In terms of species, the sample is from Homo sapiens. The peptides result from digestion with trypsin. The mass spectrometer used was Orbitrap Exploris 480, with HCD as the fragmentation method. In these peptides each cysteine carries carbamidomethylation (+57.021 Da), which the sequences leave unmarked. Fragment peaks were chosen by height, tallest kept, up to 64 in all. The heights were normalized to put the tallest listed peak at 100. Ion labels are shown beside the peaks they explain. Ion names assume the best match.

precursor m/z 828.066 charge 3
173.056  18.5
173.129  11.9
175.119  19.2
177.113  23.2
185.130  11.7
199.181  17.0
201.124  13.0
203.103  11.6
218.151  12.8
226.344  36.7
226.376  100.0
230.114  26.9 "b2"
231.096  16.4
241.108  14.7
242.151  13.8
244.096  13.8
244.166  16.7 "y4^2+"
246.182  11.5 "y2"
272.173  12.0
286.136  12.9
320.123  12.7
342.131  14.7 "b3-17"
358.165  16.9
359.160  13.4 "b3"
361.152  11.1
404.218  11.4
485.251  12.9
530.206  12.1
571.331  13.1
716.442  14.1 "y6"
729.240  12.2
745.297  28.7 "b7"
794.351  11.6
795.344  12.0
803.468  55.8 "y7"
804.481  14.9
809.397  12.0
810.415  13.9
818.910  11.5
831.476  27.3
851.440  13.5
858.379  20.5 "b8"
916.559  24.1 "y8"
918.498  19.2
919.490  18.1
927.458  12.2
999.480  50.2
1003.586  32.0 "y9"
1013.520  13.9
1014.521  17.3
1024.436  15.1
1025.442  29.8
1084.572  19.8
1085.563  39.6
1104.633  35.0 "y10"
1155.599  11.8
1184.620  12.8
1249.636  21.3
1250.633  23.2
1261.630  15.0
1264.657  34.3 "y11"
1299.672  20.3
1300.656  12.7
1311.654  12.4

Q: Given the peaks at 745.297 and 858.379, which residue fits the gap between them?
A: The gap amounts to 113.082; the matching residue is leucine or isoleucine (L/I) at residue mass 113.084.

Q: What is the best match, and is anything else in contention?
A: TQEDAEAICSLCTSLSTQQIVK (0.99)

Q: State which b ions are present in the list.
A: b2, b3, b7 and b8.

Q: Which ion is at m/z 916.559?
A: The ion at m/z 916.559 is y8, corresponding to the last 8 residues (LSTQQIVK), charge 1+.

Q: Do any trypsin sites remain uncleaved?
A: Zero.